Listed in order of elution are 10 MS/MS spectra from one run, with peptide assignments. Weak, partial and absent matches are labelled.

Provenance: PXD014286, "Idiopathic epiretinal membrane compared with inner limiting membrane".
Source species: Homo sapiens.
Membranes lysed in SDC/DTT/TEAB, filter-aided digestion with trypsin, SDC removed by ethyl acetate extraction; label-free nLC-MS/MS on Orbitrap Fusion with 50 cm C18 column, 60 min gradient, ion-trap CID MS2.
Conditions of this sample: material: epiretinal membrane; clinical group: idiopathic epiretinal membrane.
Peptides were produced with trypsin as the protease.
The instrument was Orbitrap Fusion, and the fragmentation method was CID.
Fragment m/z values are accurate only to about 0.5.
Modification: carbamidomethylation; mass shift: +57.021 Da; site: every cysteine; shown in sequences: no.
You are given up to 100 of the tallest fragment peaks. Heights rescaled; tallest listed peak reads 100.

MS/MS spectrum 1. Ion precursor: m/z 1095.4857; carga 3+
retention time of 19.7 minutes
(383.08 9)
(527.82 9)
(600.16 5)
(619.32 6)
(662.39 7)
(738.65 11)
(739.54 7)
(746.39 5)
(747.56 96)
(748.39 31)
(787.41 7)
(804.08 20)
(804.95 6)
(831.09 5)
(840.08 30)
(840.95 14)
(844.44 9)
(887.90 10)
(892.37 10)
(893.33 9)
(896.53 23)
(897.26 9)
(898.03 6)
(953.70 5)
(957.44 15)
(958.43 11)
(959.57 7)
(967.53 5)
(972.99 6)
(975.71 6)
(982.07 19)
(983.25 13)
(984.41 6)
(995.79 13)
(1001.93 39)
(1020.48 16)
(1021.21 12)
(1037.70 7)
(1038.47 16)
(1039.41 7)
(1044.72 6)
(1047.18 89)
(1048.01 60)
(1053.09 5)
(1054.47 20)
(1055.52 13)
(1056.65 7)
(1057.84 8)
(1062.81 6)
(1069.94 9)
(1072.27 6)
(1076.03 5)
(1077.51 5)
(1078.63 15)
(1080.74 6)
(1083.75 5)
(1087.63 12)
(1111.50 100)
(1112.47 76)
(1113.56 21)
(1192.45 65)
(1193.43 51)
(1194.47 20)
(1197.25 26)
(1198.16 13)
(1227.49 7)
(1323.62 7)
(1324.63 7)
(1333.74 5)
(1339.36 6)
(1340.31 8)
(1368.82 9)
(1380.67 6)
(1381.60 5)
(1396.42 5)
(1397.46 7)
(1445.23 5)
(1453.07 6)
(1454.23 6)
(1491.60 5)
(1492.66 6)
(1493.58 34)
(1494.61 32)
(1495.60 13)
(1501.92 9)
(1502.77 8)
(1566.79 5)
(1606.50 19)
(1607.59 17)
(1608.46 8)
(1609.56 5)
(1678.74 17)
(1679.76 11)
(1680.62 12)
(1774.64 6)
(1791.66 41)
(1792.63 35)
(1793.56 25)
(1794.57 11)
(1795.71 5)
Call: GPAGPP[Oxidation]GGP[Oxidation]GDKGDP[Oxidation]GEDGQP[Oxidation]GPDGPP[Oxidation]GPAGTTGQR - tentative, 40%
Fragment matches:
ion	m/z
y6	619.32
y8	787.41
y9	844.44
y10	957.44
y11	1054.47
y11(2+)	527.82
y12	1111.50
y14	1323.62
y14(2+)	662.39
y15	1380.67
y16	1493.58
y16(2+)	747.56
y18	1678.74
y18(2+)	840.08
y19(2+)	897.26
y22(2+)	1047.18
y25(2+)	1197.25
y31(2+)	1453.07
y32(2+)	1501.92
b11	892.37
b13	1077.51
b14	1192.45
b17(2+)	746.39
b18	1606.50
b18(2+)	804.08
b20	1791.66
b20(2+)	896.53
b24(2+)	1087.63
b30(2+)	1333.74
y32-H2O(2+)	1492.66
b20-NH3	1774.64
b12 or y33(3+)	1020.48
y10 isotope	958.43
y11 isotope	1055.52
y12 isotope	1112.47
b14 isotope	1193.43
y15 isotope	1381.60
y16 isotope	1494.61
b18 isotope	1607.59
y18 isotope	1679.76
b20 isotope	1792.63

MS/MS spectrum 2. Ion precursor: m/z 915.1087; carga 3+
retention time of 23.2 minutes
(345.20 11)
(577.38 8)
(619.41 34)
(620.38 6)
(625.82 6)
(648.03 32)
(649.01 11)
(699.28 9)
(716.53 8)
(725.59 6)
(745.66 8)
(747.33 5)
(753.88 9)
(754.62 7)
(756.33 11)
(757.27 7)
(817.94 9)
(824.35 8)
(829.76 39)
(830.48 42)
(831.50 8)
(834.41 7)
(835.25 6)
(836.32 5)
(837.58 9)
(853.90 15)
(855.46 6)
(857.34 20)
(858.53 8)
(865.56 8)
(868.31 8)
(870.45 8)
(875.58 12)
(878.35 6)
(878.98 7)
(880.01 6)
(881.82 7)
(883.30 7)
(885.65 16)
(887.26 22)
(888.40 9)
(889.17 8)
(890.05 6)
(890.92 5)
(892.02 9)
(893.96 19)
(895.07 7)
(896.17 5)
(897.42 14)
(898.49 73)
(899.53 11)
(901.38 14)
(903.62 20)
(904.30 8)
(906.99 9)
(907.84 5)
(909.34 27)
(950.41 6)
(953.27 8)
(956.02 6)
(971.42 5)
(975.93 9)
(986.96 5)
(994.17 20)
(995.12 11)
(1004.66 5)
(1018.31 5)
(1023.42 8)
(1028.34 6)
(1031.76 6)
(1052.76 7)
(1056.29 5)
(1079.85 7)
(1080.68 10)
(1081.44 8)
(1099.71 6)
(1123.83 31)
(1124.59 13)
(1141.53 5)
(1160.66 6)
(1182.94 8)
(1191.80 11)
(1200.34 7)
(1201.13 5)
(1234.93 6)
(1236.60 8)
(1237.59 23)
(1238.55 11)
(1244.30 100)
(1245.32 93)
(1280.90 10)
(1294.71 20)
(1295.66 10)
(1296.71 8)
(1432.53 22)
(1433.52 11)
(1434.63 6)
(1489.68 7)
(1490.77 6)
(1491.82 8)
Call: QGAP[Oxidation]GASGDRGP[Oxidation]P[Oxidation]GPVGP[Oxidation]PGLTGPAGEP[Oxidation]GR - doubtful, 35% / QGAP[Oxidation]GASGDRGP[Oxidation]P[Oxidation]GPVGPP[Oxidation]GLTGPAGEP[Oxidation]GR - doubtful, 35%
Fragment matches (best match):
ion	m/z
y3	345.20
y7	699.28
y8	756.33
y9	857.34
y12	1124.59
y13	1237.59
y13(2+)	619.41
y14	1294.71
y14(2+)	648.03
y21(2+)	994.17
y24(2+)	1123.83
y27(2+)	1244.30
y27(3+)	829.76
b17(2+)	753.88
b23(2+)	1023.42
y20-H2O(2+)	906.99
b17-NH3	1489.68
b20(2+) or y19(2+)	887.26
prec-H2O(3+)	909.34
y9 isotope	858.53
y13 isotope	1238.55
y14 isotope	1295.66

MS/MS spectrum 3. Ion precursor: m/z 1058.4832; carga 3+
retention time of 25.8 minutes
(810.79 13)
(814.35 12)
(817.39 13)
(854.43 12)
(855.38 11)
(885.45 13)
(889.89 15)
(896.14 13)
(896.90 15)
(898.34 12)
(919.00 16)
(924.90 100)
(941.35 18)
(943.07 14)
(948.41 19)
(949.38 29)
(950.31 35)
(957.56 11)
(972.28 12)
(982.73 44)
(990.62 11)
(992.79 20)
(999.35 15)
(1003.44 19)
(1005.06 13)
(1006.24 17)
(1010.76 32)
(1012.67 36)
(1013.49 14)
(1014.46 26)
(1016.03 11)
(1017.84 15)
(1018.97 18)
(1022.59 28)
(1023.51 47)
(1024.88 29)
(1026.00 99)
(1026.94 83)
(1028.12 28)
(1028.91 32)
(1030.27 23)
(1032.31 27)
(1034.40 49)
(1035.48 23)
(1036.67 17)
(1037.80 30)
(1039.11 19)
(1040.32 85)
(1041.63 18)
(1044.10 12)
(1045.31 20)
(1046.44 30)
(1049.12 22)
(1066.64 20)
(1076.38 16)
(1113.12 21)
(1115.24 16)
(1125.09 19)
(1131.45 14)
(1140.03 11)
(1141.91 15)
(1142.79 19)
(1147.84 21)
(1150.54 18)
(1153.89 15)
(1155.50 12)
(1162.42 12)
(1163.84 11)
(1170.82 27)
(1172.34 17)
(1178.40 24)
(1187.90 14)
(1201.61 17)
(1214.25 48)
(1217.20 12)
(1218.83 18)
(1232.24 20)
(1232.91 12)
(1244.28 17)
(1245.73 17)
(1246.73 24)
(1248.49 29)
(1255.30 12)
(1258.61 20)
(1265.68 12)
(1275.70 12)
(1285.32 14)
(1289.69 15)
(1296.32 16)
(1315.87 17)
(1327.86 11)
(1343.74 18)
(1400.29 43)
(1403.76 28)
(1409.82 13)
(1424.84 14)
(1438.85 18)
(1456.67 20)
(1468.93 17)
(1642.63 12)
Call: unknown

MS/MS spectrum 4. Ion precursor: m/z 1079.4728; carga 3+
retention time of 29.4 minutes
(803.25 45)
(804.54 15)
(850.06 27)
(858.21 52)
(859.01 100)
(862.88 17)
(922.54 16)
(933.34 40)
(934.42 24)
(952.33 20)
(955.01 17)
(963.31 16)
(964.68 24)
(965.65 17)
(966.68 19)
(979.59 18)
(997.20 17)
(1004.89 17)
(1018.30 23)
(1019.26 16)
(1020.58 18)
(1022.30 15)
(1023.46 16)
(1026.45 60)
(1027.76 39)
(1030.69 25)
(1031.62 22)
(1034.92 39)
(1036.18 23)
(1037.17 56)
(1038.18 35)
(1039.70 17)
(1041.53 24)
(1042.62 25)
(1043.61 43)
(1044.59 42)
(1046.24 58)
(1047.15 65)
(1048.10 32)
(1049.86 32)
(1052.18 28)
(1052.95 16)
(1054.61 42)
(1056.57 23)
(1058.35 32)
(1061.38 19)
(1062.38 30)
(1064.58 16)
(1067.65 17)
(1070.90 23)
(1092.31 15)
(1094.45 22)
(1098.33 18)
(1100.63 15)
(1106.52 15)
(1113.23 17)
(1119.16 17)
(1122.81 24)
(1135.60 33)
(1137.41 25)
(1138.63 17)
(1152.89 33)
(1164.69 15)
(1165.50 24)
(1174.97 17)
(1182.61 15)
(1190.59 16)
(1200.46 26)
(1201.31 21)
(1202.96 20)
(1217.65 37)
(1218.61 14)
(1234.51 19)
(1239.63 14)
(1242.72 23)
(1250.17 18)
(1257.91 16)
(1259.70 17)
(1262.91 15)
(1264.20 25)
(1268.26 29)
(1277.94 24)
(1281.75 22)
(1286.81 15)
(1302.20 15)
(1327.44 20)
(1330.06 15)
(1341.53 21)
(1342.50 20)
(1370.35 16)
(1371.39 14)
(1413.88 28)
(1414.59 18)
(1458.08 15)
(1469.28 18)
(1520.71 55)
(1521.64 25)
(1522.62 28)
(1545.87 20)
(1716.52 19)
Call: KVYELSNVQEDSQPMCYSNCPDGQSTAK at M+1 - leaning, 75%
Fragment matches:
ion	m/z
y8	803.25
y9	963.31
y12	1327.44
y15(2+)	858.21
y16(2+)	922.54
y18(2+)	1023.46
y23(2+)	1302.20
b8	933.34
b9	1061.38
b10	1190.59
b13	1520.71
b16(2+)	955.01
b8 isotope	934.42
b13 isotope	1521.64

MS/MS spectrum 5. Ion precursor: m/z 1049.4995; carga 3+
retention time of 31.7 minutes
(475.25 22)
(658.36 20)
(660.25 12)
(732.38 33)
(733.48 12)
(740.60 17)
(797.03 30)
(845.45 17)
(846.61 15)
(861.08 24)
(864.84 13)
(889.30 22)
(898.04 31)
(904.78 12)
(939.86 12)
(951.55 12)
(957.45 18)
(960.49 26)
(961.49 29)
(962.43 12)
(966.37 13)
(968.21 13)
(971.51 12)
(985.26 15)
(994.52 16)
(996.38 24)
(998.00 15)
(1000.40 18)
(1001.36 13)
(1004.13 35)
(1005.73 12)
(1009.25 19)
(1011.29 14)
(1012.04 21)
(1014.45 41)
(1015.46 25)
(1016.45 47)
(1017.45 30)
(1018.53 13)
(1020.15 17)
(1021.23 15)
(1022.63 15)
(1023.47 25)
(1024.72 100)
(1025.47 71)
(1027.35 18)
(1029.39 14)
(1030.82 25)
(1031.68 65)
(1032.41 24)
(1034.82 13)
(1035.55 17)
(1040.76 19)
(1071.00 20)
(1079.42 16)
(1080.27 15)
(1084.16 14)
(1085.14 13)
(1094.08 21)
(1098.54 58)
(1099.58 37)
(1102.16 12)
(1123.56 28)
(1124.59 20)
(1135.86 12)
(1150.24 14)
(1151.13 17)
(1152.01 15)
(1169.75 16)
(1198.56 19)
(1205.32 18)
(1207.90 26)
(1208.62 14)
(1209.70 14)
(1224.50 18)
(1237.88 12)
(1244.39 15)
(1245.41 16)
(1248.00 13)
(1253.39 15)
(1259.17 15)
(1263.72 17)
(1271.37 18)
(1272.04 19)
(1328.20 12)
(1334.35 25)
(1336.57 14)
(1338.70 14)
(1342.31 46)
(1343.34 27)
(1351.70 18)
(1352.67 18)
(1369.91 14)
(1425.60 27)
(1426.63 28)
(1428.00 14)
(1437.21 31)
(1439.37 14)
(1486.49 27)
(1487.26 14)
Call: FEGEPATHTQPGVQLQSNTYDLQESNVR at M+1 - leaning, 75%
Fragment matches:
ion	m/z
y4	475.25
y7	845.45
y8	960.49
y9	1123.56
y11	1338.70
y12	1425.60
y15(2+)	898.04
y18(2+)	1024.72
y24(2+)	1342.31
b10	1098.54
b13	1351.70
b14(2+)	740.60
b15(2+)	797.03
b16(2+)	861.08
b18(2+)	961.49
b19(2+)	1012.04
b21(2+)	1151.13
b27(2+)	1486.49
y6 or b7	732.38
y21(2+) or b22(2+)	1207.90
b10 isotope	1099.58
y9 isotope	1124.59
b13 isotope	1352.67
y12 isotope	1426.63

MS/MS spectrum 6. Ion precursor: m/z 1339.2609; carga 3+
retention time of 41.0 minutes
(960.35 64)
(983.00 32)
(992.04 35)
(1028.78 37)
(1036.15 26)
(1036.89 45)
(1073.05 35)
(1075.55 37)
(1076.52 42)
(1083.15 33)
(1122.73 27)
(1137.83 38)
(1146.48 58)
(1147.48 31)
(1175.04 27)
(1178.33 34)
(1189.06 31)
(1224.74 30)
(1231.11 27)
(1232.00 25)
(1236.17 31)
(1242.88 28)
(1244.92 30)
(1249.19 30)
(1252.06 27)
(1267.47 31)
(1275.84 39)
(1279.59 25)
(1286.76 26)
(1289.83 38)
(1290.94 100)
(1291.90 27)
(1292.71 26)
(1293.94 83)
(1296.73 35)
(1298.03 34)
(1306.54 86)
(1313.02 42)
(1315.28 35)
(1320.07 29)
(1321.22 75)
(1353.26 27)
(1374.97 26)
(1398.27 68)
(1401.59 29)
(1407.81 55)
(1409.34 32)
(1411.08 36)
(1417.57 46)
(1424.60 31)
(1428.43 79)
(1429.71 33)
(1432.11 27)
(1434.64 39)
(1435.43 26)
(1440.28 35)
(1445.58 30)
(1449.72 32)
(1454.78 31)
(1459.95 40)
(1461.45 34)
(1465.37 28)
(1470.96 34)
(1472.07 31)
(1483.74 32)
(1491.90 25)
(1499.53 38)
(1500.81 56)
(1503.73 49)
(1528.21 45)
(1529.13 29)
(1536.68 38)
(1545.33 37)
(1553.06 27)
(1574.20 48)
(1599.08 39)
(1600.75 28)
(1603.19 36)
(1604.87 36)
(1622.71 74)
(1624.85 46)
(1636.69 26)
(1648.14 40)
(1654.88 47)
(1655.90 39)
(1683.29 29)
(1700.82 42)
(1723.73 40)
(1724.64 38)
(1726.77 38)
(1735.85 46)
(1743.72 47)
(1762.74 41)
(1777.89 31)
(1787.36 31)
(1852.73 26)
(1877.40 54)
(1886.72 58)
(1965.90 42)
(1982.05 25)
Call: YLAGSTIYFHCDN[Deamidated]GYSLAGAETSTCQADGTWSSPTPK at M+1 - leaning, 70% / YLAGSTIYFHCDNGYSLAGAETSTCQADGTWSSPTPK at M+2 - doubtful, 15%
Fragment matches (best match):
ion	m/z
y9	960.35
y10	1075.55
y11	1146.48
y13	1434.64
y15	1622.71
y16	1723.73
y17	1852.73
y21(2+)	1083.15
y25(2+)	1293.94
b12	1428.43
b14	1600.75
b24(2+)	1290.94
b28(2+)	1528.21
b32(2+)	1743.72
b33(2+)	1787.36
y11 isotope	1147.48
y16 isotope	1724.64

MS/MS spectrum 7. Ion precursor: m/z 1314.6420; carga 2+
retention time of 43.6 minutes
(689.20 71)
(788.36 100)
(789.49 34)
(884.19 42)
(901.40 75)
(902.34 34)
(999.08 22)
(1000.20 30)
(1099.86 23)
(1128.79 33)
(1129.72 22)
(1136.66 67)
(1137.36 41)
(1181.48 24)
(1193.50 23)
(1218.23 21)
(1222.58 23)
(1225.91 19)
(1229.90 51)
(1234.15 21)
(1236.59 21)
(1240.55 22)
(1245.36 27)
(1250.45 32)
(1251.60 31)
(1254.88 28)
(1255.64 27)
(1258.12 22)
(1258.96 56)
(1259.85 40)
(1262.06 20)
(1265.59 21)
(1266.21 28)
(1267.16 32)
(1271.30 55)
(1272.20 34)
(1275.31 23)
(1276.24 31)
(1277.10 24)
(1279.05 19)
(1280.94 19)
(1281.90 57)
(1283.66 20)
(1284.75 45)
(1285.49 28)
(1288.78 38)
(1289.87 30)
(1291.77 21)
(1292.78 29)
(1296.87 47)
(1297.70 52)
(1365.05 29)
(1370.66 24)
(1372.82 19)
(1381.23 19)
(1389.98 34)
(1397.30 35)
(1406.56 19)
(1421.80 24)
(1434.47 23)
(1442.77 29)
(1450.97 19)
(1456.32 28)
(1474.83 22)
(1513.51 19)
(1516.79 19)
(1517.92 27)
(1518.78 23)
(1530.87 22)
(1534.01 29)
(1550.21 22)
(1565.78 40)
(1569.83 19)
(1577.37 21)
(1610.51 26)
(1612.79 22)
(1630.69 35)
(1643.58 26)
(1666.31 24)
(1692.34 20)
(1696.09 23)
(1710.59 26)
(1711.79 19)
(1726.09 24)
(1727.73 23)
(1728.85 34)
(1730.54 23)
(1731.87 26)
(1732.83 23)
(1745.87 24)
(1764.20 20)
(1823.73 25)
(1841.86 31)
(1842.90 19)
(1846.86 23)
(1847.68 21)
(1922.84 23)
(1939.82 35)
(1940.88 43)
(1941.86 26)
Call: GALN[Deamidated]GQGALNSQEEEEVIVTEVGQR - doubtful, 35% / GALNGQGALN[Deamidated]SQEEEEVIVTEVGQR - doubtful, 20% / GALNGQGALNSQ[Deamidated]EEEEVIVTEVGQR - doubtful, 20%
Fragment matches (best match):
ion	m/z
y6	689.20
y7	788.36
y8	901.40
y13	1516.79
y15	1731.87
y21(2+)	1136.66
y23(2+)	1250.45
b17	1727.73
b19	1939.82
y11-H2O	1240.55
b16-H2O	1610.51
b17-NH3	1710.59
b18-NH3	1823.73
b19-NH3	1922.84
b14 or y12-NH3	1370.66
y7 isotope	789.49
y8 isotope	902.34
b17-NH3 isotope	1711.79
y15 isotope	1732.83
b19 isotope	1940.88

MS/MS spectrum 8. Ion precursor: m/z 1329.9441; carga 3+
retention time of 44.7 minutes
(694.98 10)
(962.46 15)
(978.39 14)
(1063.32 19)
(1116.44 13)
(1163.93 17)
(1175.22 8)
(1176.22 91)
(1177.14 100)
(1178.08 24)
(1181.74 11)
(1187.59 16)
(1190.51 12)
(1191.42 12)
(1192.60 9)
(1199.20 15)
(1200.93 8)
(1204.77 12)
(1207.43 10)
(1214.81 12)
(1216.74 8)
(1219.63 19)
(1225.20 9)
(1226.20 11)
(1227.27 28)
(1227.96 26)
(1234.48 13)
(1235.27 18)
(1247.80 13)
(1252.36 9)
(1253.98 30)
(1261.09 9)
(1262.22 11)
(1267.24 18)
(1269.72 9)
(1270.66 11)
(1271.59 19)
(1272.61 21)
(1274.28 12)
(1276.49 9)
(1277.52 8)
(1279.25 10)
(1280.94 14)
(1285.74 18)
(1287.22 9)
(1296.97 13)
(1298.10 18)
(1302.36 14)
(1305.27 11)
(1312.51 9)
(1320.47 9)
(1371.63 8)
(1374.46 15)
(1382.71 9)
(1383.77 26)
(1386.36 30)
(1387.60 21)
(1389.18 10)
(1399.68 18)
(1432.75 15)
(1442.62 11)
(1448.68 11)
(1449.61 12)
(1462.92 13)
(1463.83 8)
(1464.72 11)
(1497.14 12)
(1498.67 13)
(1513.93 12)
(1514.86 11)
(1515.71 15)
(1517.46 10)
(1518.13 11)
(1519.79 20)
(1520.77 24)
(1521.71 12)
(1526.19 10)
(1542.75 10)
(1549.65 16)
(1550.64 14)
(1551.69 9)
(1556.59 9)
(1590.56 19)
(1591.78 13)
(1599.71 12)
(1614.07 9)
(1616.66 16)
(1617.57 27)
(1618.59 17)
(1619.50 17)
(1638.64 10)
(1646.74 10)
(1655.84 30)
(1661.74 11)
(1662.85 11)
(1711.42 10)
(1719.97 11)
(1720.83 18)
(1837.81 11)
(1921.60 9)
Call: LDPQLQLHCSDEISSLCAEEAAAQEQTGQVEECLK at M+1 - fairly confident, 85%
Fragment matches:
ion	m/z
y8	962.46
y9	1063.32
y10	1191.42
y11	1320.47
y12	1448.68
y14	1590.56
y15	1661.74
y21(2+)	1176.22
y22(2+)	1219.63
y33(3+)	1253.98
b13	1549.65
b21(2+)	1199.20
b22(2+)	1234.48
b31(2+)	1719.97
y10 isotope	1192.60
y12 isotope	1449.61
b13 isotope	1550.64
y15 isotope	1662.85

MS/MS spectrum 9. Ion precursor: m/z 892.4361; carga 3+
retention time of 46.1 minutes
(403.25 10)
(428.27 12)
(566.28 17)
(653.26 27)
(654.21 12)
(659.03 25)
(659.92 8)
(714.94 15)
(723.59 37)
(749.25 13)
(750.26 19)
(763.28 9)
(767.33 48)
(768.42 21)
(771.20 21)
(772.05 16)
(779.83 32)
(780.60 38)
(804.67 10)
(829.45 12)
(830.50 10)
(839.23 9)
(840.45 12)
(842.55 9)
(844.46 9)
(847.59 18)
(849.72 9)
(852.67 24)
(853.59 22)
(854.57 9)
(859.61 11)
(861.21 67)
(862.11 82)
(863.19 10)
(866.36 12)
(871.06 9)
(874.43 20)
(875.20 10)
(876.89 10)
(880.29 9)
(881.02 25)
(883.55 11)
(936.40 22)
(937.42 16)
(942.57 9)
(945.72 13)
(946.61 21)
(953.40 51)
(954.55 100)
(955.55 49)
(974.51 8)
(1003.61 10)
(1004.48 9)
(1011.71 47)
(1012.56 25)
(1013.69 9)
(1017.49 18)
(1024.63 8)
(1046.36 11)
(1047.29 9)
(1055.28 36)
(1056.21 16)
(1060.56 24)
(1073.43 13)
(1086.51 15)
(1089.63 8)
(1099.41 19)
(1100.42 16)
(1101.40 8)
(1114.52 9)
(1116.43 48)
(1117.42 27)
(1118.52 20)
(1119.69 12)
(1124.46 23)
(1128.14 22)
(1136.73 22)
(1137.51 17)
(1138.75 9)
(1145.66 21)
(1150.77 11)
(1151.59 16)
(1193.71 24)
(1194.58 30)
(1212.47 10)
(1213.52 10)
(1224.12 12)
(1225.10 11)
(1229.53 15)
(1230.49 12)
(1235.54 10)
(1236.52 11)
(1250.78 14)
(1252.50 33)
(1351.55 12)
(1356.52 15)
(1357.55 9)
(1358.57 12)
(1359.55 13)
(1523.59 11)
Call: NIITHAPNLDN[Deamidated]IELYWNSYNNR - leaning, 75%
Fragment matches:
ion	m/z
y3	403.25
y4	566.28
y5	653.26
y6	767.33
y7	953.40
y8	1116.43
y9	1229.53
y10	1358.57
b9	974.51
b10	1089.63
b13(2+)	723.59
b14(2+)	780.60
b15(2+)	862.11
b17(2+)	1011.71
b18(2+)	1055.28
y6-H2O	749.25
y6-NH3	750.26
y7-NH3	936.40
y8-NH3	1099.41
y9-NH3	1212.47
y5 isotope	654.21
y6 isotope	768.42
y7-NH3 isotope	937.42
y8-NH3 isotope	1100.42
y9-NH3 isotope	1213.52
y9 isotope	1230.49

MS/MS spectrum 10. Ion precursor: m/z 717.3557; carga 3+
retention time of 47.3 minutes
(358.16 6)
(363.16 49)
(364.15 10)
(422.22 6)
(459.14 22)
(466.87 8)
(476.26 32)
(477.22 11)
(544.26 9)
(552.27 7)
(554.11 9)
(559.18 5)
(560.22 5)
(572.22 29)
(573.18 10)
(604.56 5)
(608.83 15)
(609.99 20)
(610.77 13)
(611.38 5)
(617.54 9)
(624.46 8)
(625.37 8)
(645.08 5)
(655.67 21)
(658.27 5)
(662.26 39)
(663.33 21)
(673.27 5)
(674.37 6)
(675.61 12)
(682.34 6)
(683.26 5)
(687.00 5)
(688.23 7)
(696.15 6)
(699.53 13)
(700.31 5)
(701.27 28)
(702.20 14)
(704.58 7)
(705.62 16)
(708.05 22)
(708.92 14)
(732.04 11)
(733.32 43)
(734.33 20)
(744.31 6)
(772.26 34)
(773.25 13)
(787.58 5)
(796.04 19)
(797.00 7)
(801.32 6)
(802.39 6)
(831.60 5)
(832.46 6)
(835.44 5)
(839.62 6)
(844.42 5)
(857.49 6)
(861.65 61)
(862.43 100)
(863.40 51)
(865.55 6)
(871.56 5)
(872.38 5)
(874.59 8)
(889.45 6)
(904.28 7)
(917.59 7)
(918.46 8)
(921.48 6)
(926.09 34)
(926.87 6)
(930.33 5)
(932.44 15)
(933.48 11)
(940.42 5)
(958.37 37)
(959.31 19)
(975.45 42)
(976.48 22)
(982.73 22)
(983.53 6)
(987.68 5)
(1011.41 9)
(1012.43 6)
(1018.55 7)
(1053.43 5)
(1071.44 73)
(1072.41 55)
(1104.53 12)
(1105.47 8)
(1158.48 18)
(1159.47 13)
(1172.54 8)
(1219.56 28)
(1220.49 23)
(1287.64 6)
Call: unassigned